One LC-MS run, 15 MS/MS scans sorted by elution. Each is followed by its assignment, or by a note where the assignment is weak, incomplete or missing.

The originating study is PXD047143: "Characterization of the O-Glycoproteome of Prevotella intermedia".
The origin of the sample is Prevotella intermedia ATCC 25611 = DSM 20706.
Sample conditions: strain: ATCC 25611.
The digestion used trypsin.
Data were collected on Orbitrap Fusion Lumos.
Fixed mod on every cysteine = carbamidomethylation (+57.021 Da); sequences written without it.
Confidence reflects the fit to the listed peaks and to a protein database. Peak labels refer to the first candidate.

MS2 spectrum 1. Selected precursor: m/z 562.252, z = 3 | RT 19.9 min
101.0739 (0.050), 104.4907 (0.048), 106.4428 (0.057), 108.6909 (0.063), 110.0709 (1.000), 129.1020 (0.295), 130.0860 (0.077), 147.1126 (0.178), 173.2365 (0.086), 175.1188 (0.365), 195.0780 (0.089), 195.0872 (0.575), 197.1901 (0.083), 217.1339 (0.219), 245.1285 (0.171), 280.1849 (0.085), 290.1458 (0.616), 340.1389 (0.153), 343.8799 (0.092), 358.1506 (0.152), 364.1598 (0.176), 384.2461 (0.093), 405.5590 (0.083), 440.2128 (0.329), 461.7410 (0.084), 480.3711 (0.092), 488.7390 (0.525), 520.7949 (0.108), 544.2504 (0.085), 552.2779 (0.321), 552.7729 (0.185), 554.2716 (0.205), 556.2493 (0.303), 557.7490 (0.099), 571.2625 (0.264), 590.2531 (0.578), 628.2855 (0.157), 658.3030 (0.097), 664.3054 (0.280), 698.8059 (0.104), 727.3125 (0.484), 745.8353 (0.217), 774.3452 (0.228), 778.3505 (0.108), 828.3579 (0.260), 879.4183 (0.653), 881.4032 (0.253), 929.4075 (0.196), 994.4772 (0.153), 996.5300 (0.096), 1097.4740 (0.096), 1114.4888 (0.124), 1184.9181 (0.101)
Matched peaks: no assignments
Leading candidate: no confident match

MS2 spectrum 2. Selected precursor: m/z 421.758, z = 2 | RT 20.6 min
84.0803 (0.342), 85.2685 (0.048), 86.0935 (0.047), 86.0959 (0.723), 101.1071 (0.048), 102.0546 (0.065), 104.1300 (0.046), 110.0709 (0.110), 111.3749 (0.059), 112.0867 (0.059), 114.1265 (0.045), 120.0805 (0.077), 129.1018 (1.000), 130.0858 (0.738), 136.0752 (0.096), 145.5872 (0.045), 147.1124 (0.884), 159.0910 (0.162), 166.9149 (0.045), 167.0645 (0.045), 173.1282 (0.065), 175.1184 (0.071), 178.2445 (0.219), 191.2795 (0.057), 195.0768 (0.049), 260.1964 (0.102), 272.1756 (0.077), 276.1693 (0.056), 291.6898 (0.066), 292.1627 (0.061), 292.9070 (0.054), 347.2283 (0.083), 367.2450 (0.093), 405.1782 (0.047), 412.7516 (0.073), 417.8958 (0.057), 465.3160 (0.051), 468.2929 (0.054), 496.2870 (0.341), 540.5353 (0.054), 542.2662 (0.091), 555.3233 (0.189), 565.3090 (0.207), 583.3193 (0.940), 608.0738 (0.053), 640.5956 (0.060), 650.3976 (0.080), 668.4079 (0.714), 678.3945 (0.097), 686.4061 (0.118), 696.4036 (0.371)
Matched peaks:
  147.11 y1
  260.20 y2
  347.23 y3
  272.18 y5²⁺
  686.41 y6
  496.29 b4
  583.32 b5
  292.16 b5²⁺
  696.40 b6
  129.10 y1-H2O
  130.09 y1-NH3
  565.31 b5-H2O
  678.39 b6-H2O
  468.29 a4
  555.32 a5
  668.41 a6
  412.75 prec-H2O²⁺
  84.08 imm(K-NH3)
  86.10 imm(L/I)
  101.11 imm(K)
  112.09 imm(R-NH3)
Leading candidate: RE[Methyl]VPSLK
Assignment confidence: 80%

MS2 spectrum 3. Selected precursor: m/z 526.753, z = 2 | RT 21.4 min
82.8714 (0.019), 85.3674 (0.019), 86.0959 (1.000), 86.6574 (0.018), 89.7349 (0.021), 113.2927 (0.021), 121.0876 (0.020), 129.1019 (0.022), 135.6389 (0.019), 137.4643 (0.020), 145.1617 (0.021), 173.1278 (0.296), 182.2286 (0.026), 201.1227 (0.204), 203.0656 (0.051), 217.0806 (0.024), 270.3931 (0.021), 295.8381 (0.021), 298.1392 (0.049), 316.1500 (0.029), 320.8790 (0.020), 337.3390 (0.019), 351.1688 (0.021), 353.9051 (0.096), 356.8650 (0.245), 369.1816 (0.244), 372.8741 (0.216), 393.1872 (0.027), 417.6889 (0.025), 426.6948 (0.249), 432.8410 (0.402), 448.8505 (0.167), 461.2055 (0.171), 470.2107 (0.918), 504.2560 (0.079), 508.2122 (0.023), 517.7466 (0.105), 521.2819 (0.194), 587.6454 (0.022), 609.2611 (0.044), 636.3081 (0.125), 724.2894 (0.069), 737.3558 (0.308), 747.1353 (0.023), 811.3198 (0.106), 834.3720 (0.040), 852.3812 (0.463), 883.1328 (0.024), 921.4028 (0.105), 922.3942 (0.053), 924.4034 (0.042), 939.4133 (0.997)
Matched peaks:
  521.28 y3
  636.31 y4
  737.36 y5
  369.18 y5²⁺
  852.38 y6
  426.69 y6²⁺
  939.41 y7
  470.21 y7²⁺
  201.12 b2
  316.15 b3
  129.10 y1-H2O
  504.26 y3-NH3
  834.37 y6-H2O
  417.69 y6-H2O²⁺
  921.40 y7-H2O
  922.39 y7-NH3
  461.21 y7-H2O²⁺
  298.14 b3-H2O
  173.13 a2
  517.75 prec-H2O²⁺
  203.07 SD internal
  217.08 DT internal
  86.10 imm(L/I)
Leading candidate: ISDTDW[Dioxidation]RK
Assignment confidence: 90%
Order not fixed by the main ion series: W6-K8

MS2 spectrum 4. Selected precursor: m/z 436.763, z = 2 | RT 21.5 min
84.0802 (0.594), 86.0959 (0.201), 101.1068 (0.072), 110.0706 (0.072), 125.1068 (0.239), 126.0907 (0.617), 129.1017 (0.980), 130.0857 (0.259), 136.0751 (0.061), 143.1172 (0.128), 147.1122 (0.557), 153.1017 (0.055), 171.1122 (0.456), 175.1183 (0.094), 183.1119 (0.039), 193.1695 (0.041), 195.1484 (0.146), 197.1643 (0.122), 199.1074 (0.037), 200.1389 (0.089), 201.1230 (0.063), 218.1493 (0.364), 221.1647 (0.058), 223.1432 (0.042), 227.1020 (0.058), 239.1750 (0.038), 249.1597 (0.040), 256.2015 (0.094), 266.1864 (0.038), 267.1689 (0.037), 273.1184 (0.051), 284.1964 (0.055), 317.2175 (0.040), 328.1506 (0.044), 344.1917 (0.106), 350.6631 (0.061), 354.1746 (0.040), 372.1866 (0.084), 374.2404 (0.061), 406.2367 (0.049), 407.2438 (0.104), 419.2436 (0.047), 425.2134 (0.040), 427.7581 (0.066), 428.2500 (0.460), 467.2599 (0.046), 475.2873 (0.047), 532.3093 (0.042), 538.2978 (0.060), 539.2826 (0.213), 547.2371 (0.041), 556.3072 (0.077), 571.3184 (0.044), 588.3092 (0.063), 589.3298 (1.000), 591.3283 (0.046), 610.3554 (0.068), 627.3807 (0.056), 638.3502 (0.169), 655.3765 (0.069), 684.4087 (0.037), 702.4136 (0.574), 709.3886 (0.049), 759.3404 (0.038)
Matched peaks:
  147.11 y1
  218.15 y2
  317.22 y3
  374.24 y4
  475.29 y5
  532.31 y6
  589.33 y7
  702.41 y8
  171.11 b1
  284.20 b2
  556.31 b6
  655.38 b7
  129.10 y1-H2O
  130.09 y1-NH3
  200.14 y2-H2O
  201.12 y2-NH3
  571.32 y7-H2O
  684.41 y8-H2O
  266.19 b2-H2O
  267.17 b2-NH3
  538.30 b6-H2O
  539.28 b6-NH3
  638.35 b7-NH3
  709.39 b8-NH3
  143.12 a1
  256.20 a2
  627.38 a7
  427.76 prec-H2O²⁺
  428.25 prec-NH3²⁺
  273.12 GGTG internal
  84.08 imm(K-NH3)
  86.10 imm(L/I)
  101.11 imm(K)
Leading candidate: [Acetyl]-KLGGTGVAK
Assignment confidence: 90%
Order not fixed by the main ion series: none

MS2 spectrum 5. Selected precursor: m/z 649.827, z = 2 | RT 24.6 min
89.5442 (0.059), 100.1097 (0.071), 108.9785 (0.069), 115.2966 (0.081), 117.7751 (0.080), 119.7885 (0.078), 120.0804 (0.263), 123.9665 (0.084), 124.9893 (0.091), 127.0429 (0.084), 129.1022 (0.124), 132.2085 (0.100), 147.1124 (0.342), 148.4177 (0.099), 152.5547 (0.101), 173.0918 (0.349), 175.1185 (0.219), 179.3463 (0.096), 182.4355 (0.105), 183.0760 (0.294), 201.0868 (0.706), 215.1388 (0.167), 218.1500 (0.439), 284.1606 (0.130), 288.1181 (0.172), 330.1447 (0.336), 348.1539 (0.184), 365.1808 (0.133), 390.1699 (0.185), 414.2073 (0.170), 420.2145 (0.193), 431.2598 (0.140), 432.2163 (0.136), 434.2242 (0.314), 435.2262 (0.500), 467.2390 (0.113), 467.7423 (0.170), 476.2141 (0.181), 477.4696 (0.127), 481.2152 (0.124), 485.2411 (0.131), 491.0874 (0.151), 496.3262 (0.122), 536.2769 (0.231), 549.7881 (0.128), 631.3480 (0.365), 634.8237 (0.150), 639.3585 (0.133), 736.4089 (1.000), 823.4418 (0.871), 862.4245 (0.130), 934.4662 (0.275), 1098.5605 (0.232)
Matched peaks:
  147.11 y1
  431.26 y4
  639.36 y6
  736.41 y7
  823.44 y8
  1098.56 y10
  549.79 y10²⁺
  201.09 b2
  348.15 b3
  476.21 b4
  129.10 y1-H2O
  934.47 y9-NH3
  467.74 y9-NH3²⁺
  183.08 b2-H2O
  330.14 b3-H2O
  173.09 a2
  120.08 imm(F)
Leading candidate: [Delta:H(2)C(2)]-SSFQSPAHNAVK
Assignment confidence: 80%

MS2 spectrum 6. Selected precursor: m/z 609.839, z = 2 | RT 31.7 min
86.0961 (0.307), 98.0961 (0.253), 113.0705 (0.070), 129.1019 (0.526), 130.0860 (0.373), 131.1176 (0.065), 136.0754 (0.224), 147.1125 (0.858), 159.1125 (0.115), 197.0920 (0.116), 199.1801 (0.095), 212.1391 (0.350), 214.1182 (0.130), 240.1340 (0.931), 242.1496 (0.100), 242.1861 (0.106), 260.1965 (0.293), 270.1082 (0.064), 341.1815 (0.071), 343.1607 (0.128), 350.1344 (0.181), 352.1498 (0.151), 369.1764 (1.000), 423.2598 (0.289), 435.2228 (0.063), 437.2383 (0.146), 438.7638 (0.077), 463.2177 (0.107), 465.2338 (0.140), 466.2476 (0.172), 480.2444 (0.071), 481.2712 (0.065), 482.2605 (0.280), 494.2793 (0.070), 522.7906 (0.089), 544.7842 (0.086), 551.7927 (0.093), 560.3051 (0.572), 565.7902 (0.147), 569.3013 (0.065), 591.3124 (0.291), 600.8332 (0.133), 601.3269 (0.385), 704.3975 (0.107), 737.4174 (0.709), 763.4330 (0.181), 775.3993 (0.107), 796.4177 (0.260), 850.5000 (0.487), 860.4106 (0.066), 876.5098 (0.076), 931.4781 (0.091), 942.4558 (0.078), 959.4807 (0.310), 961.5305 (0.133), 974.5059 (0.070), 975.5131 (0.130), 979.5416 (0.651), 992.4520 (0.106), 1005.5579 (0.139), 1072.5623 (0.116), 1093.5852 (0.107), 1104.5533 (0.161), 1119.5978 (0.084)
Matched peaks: no assignments
Leading candidate: none found

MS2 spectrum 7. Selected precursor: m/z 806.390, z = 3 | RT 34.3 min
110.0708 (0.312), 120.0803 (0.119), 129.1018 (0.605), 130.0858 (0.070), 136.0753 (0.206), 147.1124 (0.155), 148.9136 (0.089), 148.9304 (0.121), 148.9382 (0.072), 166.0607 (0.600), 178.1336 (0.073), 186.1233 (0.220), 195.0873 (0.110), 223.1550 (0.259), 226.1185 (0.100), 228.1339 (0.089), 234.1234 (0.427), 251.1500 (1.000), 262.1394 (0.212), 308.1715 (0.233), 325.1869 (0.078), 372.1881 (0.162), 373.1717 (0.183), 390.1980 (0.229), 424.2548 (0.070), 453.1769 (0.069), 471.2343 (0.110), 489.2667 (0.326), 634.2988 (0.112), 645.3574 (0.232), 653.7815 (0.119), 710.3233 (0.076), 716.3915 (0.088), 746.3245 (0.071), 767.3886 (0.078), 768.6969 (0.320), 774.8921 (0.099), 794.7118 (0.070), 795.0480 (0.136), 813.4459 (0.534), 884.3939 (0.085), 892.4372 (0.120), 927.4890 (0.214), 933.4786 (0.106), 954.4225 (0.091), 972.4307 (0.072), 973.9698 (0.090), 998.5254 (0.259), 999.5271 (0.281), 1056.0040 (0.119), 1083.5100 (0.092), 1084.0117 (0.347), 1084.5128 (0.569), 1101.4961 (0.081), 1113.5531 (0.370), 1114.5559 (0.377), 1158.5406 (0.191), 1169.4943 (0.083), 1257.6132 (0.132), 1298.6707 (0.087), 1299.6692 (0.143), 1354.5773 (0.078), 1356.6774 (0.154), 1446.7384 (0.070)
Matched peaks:
  147.11 y1
  262.14 y2
  390.20 y3
  489.27 y4
  645.36 y6
  716.39 y7
  813.45 y8
  927.49 y9
  998.53 y10
  1113.55 y11
  1298.67 y13
  1083.51 y20²⁺
  251.15 b2
  308.17 b3
  471.23 b4
  634.30 b5
  884.39 b7
  129.10 y1-H2O
  130.09 y1-NH3
  372.19 y3-H2O
  373.17 y3-NH3
  223.16 a2
  186.12 GK internal
  195.09 HG internal
  226.12 PAG internal
  228.13 VQ internal
  325.19 PAGV internal
  424.25 PAGVV internal
  110.07 imm(H)
  120.08 imm(F)
  136.08 imm(Y)
  999.53 y10 M+1
  1084.01 y20²⁺ M+1
  1084.51 y20²⁺ M+2
  1114.56 y11 M+1
  1299.67 y13 M+1
Leading candidate: IHGYYSYSFGKN[Deamidated]ANPAGVVQDK isolated at M+1
Assignment confidence: 90%
Order not fixed by the main ion series: I1-H2, S6-Y7, S8-F9, G10-K11, G17-V18

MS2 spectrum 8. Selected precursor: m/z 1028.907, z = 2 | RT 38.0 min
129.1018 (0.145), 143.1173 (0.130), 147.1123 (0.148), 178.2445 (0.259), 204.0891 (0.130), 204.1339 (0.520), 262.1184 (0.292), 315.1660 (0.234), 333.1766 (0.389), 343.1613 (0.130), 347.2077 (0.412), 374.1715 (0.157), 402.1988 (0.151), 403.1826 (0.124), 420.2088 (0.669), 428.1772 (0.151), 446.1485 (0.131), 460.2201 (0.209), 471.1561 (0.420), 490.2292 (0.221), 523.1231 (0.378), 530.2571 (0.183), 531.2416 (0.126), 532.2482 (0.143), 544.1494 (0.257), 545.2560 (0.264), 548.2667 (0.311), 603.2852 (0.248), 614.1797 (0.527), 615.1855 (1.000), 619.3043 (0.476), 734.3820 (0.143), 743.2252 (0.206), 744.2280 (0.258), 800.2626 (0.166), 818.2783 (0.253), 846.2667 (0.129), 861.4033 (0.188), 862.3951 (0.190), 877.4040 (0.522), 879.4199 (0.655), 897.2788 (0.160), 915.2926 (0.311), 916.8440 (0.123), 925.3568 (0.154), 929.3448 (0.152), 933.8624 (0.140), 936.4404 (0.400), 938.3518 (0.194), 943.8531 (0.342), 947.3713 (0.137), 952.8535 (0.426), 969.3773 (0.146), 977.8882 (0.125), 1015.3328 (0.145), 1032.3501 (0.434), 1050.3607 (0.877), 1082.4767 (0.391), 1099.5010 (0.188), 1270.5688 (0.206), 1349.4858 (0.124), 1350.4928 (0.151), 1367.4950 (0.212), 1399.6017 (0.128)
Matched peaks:
  147.11 y1
  204.13 y2
  333.18 y3
  420.21 y4
  548.27 y5
  619.30 y6
  879.42 y8
  262.12 b3
  614.18 b6
  743.23 b7
  129.10 y1-H2O
  315.17 y3-H2O
  402.20 y4-H2O
  403.18 y4-NH3
  530.26 y5-H2O
  531.24 y5-NH3
  861.40 y8-H2O
  862.40 y8-NH3
  460.22 PYAQ internal
Leading candidate: FGGIDAEGNYTPYAQSEGK plus an iron(III) ion in place of three protons (+52.911 Da), site not determined
Assignment confidence: 90%

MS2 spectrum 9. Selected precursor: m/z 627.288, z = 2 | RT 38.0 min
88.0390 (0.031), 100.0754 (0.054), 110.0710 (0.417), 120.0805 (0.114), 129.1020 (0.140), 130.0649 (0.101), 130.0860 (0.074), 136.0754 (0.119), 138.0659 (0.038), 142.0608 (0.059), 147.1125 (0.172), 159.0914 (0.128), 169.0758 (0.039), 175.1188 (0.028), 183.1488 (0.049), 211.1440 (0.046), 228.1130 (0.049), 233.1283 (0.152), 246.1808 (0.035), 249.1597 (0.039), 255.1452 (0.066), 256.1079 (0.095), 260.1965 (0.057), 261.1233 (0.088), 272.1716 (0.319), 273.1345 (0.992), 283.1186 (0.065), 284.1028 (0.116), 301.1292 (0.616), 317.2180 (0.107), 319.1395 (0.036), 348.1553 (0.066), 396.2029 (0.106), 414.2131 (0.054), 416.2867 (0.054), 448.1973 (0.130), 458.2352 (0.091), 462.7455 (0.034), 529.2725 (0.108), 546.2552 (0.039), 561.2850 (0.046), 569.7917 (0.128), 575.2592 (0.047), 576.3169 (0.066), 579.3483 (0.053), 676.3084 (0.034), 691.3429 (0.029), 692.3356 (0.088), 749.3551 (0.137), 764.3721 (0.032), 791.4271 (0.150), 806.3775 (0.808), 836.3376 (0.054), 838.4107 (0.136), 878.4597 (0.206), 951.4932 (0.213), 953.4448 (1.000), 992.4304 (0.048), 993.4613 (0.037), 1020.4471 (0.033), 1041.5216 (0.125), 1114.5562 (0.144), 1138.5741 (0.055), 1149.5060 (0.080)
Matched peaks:
  175.12 y1
  272.17 y2
  458.24 y4
  529.27 y5
  692.34 y6
  749.36 y7
  806.38 y8
  953.44 y9
  301.13 b2
  448.20 b3
  255.15 y2-NH3
  283.12 b2-H2O
  284.10 b2-NH3
  836.34 b8-NH3
  273.13 a2
  120.08 imm(F)
  136.08 imm(Y)
  159.09 imm(W)
Leading candidate: NWFGGYAGEPR
Assignment confidence: 99%
Order not fixed by the main ion series: N1-W2, G8-E9

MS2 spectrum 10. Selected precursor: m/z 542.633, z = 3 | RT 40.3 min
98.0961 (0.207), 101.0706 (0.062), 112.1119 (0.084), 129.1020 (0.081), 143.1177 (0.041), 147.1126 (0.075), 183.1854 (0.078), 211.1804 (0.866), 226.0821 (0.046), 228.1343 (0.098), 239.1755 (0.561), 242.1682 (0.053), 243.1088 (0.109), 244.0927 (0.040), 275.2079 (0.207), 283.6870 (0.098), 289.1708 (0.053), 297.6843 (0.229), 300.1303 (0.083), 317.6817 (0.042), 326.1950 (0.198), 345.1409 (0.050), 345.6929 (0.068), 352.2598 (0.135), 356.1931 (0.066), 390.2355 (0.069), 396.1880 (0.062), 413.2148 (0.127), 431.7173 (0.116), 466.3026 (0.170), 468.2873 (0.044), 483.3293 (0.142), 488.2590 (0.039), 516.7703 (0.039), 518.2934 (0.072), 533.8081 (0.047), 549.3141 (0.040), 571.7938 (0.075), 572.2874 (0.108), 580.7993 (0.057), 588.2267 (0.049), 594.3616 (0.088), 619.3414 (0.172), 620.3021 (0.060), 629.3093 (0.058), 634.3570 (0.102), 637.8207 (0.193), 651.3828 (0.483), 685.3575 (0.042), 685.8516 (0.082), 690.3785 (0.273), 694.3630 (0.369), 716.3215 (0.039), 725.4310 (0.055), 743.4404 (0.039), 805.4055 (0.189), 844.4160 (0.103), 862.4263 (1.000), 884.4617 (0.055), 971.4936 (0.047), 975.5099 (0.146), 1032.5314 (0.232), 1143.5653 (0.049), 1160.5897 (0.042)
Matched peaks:
  147.11 y1
  275.21 y2
  390.24 y3
  518.29 y4
  619.34 y5
  690.38 y6
  345.69 y6²⁺
  805.41 y7
  862.43 y8
  431.72 y8²⁺
  975.51 y9
  488.26 y9²⁺
  1032.53 y10
  516.77 y10²⁺
  1160.59 y11
  580.80 y11²⁺
  637.82 y12²⁺
  694.36 y13²⁺
  239.18 b2
  352.26 b3
  466.30 b4
  594.36 b5
  651.38 b6
  129.10 y1-H2O
  844.42 y8-H2O
  1143.57 y11-NH3
  571.79 y11-H2O²⁺
  572.29 y11-NH3²⁺
  629.31 y12-NH3²⁺
  685.36 y13-H2O²⁺
  685.85 y13-NH3²⁺
  634.36 b6-NH3
  112.11 a1
  211.18 a2
  228.13 IN internal
  243.11 NQ internal
  244.09 QD internal
  300.13 NQG internal
  345.14 TQD internal
  356.19 INQ internal
  413.21 INQG internal
  101.07 imm(Q)
Leading candidate: [Delta:H(2)C(2)]-IVINQGLGDATQDKK
Assignment confidence: 85%
Organism: Prevotella intermedia | Order not fixed by the main ion series: I1-V2

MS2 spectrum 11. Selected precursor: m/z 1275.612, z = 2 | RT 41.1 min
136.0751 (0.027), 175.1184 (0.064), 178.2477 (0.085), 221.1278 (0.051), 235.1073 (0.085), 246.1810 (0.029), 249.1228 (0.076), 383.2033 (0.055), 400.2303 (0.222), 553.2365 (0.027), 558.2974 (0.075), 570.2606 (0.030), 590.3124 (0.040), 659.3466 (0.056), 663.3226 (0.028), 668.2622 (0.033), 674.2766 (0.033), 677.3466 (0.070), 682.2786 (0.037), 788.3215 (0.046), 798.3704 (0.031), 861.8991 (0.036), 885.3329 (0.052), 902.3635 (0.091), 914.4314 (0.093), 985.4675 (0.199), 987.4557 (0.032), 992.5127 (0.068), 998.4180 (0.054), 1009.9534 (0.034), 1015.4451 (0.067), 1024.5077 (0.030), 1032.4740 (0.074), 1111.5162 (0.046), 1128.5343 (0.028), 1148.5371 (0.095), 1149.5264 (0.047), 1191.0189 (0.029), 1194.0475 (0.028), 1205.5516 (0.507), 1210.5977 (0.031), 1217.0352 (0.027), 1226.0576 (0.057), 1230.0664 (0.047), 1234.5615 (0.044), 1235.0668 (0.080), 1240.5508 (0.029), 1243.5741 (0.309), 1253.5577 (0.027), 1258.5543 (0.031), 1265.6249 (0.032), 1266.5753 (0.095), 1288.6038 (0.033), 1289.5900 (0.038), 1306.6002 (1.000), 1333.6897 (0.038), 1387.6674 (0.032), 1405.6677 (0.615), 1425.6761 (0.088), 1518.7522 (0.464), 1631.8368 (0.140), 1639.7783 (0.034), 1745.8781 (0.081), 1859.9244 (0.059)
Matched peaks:
  175.12 y1
  400.23 y3
  558.30 y5
  659.35 y6
  914.43 y9
  985.47 y10
  1148.54 y11
  1205.55 y12
  1306.60 y13
  1405.67 y14
  1518.75 y15
  1631.84 y16
  1745.88 y17
  1859.92 y18
  235.11 b2
  1032.47 b9
  383.20 y3-NH3
  1387.67 y14-H2O
  674.28 b6-NH3
  788.32 b7-NH3
  902.36 b8-NH3
  1015.45 b9-NH3
  1128.53 b10-NH3
  136.08 imm(Y)
Leading candidate: YAVENNNNLLVTGYAD[Dehydrated]SATGTPQR
Assignment confidence: 55%
Alternatives: YAVENNNNLLVTGYADS[Dehydrated]ATGTPQR (confidence 30%)
Organism: Prevotella intermedia

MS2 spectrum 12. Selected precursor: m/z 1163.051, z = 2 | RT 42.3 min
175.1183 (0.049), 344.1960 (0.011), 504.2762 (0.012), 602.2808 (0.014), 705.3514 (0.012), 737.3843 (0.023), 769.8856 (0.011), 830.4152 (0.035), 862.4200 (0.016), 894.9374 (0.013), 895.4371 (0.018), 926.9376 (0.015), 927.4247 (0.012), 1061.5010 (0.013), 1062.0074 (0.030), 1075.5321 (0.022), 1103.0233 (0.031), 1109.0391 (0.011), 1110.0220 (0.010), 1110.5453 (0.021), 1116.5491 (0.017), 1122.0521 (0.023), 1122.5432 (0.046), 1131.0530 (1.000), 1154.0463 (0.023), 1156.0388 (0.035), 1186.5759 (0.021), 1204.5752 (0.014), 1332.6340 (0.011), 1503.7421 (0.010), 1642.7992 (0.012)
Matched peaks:
  175.12 y1
  504.28 y4
  705.35 y6
  862.42 y15²⁺
  926.94 y16²⁺
  344.20 b3
  602.28 b5
  1186.58 b10
  1075.53 y10-CH4SO
  1204.58 y11-CH4SO
  830.42 y15-CH4SO²⁺
  894.94 y16-CH4SO²⁺
  927.42 b8-NH3
  1131.05 prec-CH4SO²⁺
  1154.05 prec-H2O²⁺
  895.44 y16-CH4SO²⁺ M+1
Leading candidate: [Delta:H(2)C(2)]-LGFEEGERIESSM[Oxidation]ISNSIER
Assignment confidence: 35%

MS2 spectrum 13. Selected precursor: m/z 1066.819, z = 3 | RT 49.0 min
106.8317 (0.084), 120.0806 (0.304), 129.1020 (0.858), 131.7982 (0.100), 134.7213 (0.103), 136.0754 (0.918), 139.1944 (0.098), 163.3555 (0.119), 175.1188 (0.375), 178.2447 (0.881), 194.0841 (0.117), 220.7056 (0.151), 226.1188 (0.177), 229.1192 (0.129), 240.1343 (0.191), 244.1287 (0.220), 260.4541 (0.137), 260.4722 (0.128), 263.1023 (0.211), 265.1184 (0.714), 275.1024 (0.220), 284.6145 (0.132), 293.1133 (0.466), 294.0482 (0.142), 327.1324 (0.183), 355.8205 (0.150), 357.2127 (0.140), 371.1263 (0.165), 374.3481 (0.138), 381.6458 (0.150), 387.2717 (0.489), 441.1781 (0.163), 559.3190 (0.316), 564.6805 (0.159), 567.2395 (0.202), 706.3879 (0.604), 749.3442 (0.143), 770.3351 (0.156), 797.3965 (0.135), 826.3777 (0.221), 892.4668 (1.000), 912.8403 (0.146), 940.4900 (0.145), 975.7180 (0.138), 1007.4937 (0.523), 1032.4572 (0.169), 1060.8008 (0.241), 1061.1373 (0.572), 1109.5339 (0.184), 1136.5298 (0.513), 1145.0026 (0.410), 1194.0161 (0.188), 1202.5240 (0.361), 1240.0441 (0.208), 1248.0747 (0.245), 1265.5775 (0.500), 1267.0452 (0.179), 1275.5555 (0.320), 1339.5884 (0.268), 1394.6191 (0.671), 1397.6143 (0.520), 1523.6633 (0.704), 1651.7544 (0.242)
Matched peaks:
  175.12 y1
  387.27 y3
  559.32 y5
  706.39 y6
  892.47 y7
  1007.49 y8
  1136.53 y9
  1265.58 y10
  1394.62 y11
  1523.66 y12
  1651.75 y13
  826.38 y13²⁺
  293.11 b2
  275.10 b2-H2O
  265.12 a2
  1060.80 prec-NH3³⁺
  229.12 ID internal
  244.13 DK internal
  263.10 FD internal
  357.21 IDK internal
  120.08 imm(F)
  136.08 imm(Y)
  1061.14 prec-NH3³⁺ M+1
Leading candidate: EYIDKFDYTNEQKEEEEDWFGDLVR isolated at M+1
Assignment confidence: 40%
Alternatives: EYIDKFDYTN[Deamidated]EQKEEEEDWFGDLVR (confidence 40%); EYIDKFDYTNEQ[Deamidated]KEEEEDWFGDLVR (confidence 10%)

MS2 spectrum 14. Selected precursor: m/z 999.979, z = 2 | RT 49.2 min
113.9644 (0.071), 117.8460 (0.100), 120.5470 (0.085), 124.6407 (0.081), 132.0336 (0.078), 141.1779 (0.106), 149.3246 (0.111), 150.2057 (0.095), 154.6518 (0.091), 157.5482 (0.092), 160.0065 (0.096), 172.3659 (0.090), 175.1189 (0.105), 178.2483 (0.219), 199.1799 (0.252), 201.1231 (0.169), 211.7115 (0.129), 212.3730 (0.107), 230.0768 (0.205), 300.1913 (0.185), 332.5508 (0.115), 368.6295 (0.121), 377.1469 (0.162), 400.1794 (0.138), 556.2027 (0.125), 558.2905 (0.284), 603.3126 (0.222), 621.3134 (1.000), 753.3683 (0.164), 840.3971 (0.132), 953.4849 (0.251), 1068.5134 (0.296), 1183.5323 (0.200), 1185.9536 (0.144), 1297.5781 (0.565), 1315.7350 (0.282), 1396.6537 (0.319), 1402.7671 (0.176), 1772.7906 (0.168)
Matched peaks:
  175.12 y1
  753.37 y5
  840.40 y6
  953.48 y7
  1068.51 y8
  1183.53 y9
  1297.58 y10
  1396.65 y11
  1772.79 y14
  603.31 b5
  621.31 y4-H2O
  199.18 a2
  377.15 DNF internal
Leading candidate: LIDNFVNDDLSNW[Oxidation]YVR
Assignment confidence: 70%

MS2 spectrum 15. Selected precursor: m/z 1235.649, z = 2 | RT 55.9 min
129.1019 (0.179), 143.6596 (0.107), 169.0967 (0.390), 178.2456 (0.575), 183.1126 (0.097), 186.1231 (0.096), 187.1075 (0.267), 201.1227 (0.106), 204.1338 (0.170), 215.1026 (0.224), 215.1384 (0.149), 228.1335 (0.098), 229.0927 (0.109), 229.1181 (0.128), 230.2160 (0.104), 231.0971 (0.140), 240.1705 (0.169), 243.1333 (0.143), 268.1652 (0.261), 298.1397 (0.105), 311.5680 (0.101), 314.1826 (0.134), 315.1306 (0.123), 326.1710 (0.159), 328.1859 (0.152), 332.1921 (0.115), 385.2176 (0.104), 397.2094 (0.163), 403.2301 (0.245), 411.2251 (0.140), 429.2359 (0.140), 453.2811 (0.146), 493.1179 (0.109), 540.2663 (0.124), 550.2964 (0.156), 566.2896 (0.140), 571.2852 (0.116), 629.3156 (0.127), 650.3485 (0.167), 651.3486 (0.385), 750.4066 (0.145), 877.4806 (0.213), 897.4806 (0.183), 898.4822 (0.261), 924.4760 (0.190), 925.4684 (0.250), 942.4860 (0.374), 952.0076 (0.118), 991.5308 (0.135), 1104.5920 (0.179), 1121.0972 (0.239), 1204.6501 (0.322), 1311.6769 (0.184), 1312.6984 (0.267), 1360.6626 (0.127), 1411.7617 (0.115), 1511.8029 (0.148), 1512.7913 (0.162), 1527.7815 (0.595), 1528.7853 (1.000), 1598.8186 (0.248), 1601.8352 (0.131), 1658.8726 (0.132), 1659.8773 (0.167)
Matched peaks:
  650.35 y5
  877.48 y7
  991.53 y8
  1104.59 y9
  1527.78 y12
  1598.82 y13
  215.10 b2
  328.19 b3
  429.24 b4
  629.32 b6
  942.49 b9
  129.10 y1-H2O
  411.23 b4-H2O
  540.27 b5-H2O
  924.48 b9-H2O
  925.47 b9-NH3
  187.11 a2
  314.18 ANK internal
  315.13 EAN internal
  385.22 ANKA internal
  651.35 y5 M+1
  1528.79 y12 M+1
Leading candidate: DVLTEANKAPYYLNNIFDQLK isolated at M+1
Assignment confidence: 90%
Organism: Prevotella intermedia | Order not fixed by the main ion series: D1-V2, E5-A6, N7-K8, P10-Y12, N15-I16, F17-K21